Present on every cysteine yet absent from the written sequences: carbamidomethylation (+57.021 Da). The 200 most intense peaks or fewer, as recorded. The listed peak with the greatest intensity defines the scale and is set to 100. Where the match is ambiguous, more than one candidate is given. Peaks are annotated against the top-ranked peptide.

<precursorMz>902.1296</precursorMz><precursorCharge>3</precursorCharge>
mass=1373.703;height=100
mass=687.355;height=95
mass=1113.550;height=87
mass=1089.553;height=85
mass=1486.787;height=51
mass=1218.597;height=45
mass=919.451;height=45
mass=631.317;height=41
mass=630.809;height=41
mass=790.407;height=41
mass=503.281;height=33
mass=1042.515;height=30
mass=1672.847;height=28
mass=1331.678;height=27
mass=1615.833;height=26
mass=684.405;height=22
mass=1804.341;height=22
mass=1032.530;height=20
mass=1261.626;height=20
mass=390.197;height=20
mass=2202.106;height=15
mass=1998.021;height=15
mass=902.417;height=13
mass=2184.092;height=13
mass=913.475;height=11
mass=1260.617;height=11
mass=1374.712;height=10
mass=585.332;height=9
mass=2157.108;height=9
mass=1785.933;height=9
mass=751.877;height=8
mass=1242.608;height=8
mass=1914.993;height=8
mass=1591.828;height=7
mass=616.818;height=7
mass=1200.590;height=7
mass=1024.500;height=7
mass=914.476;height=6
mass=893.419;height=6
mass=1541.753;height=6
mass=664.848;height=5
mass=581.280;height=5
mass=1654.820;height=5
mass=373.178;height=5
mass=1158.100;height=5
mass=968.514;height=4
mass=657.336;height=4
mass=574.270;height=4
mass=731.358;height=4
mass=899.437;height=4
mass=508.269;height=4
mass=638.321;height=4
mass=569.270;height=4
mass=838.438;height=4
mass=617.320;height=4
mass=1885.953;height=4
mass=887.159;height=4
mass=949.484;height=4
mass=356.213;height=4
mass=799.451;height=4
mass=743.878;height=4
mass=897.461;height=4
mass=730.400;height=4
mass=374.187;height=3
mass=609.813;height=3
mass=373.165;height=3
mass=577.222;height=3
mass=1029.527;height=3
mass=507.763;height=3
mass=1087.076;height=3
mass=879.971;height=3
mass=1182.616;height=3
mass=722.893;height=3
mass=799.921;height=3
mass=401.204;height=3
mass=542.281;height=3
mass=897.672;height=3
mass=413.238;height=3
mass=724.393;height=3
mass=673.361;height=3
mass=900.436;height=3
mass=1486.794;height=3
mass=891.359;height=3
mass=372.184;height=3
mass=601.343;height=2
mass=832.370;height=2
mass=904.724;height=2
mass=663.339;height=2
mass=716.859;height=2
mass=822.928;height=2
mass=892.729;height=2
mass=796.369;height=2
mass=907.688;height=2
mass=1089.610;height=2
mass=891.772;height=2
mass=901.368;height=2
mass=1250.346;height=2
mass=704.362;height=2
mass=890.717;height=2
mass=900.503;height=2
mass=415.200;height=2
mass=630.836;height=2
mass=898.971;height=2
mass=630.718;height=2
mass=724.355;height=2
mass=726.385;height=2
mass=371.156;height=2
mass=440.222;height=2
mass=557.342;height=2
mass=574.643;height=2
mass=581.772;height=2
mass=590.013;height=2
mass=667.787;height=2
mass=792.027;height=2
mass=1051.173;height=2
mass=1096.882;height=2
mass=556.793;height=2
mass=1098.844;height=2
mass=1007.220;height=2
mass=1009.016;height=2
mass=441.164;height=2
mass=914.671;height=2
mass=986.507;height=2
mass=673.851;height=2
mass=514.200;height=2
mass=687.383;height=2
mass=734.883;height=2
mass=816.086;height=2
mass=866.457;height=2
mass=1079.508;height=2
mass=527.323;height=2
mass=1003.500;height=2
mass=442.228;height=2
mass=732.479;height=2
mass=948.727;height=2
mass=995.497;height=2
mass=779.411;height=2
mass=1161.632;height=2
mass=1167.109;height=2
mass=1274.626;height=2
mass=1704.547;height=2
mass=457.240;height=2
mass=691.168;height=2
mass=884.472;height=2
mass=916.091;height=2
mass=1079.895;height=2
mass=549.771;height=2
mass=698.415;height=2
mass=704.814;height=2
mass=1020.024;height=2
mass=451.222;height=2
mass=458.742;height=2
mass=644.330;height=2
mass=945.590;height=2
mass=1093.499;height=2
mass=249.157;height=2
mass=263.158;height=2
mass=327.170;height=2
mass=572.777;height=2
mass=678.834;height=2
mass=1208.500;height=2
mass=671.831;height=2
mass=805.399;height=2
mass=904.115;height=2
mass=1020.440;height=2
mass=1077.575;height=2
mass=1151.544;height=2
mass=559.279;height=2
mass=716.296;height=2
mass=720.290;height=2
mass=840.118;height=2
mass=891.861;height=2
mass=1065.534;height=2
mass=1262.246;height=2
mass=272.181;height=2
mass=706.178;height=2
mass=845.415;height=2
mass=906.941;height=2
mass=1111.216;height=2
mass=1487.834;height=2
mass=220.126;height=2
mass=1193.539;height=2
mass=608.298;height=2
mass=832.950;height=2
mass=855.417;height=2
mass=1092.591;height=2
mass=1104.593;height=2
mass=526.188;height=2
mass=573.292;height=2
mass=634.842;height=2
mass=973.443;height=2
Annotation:
- 372.18: y3-H2O
- 390.20: y3
- 401.20: internal GLET
- 413.24: internal LLEG
- 442.23: internal IVND
- 451.22: y7-H2O++
- 457.24: b8++
- 503.28: y4
- 507.76: y8-H2O++
- 508.27: y8-H2O++ isotope
- 557.34: a5
- 585.33: b5
- 630.81: b11++
- 657.34: y11-H2O++
- 678.83: b12-NH3++
- 684.41: b6
- 687.36: b12++
- 722.89: y12++
- 790.41: y6
- 822.93: y14-H2O++
- 884.47: b16-H2O++
- 913.48: b8
- 914.48: b8 isotope
- 919.45: y7
- 949.48: b17-NH3++
- 1024.50: b9-H2O
- 1032.53: y8
- 1042.52: b9
- 1089.55: y9
- 1113.55: b10
- 1158.10: b20++
- 1200.59: y10-H2O
- 1218.60: y10
- 1242.61: b11-H2O
- 1260.62: b11
- 1331.68: y11
- 1373.70: b12
- 1374.71: b12 isotope
- 1486.79: b13
- 1591.83: y13
- 1615.83: b14
- 1672.85: b15
- 1785.93: b16
- 1914.99: b17
- 1998.02: b18-H2O
- 2184.09: b19-H2O
- 2202.11: b19
Matches:
1. RSDLIVNDEAFLLEGLETWIQDK - 99%
PTMs: none
Formula: C121H190N30O40
Theoretical neutral mass: 2703.3756 Da
Intensity explained: 68%
Measured neutral mass: 2703.367 Da

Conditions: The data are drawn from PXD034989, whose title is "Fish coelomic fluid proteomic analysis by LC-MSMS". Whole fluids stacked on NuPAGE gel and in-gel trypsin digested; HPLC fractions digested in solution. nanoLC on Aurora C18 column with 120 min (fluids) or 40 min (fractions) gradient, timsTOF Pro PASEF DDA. Digest: trypsin. Acquisition was done on timsTOF Pro.